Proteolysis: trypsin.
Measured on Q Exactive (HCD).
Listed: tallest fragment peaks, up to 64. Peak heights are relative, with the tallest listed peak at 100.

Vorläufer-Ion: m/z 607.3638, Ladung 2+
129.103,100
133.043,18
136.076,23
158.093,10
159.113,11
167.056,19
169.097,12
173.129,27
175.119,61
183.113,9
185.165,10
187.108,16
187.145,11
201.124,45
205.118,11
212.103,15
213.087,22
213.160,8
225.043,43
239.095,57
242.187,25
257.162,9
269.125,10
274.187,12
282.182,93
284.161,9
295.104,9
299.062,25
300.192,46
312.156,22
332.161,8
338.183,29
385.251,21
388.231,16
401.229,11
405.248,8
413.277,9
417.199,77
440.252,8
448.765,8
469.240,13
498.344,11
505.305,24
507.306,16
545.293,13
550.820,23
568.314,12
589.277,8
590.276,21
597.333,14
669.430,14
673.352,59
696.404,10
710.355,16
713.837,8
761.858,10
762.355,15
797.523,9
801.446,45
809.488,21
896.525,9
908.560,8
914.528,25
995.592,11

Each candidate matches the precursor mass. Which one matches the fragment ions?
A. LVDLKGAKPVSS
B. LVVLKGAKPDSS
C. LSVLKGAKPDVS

Select C (LSVLKGAKPDVS).

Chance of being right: 0.99
Matched peaks: 205.118 is y2+, 417.199 is y4+, 545.293 is y5+, 673.352 is y7+, 801.446 is y8+, 401.229 is y8++, 914.528 is y9+, 507.306 is y10++, 550.820 is y11++, 201.124 is b2+, 300.192 is b3+, 413.277 is b4+, 669.430 is b7+, 797.523 is b8+, 505.305 is b10++, 187.108 is y2-H2O+, 896.525 is y9-H2O+, 448.765 is y9-H2O++, 995.592 is y10-H2O+, 183.113 is b2-H2O+, 282.182 is b3-H2O+, 173.129 is a2+, 185.165 is internal-VL-CO, 213.087 is internal-PD, 213.160 is internal-VL, 242.187 is internal-LK, 257.162 is internal-KGA, 312.156 is internal-PDV, 440.252 is internal-KPDV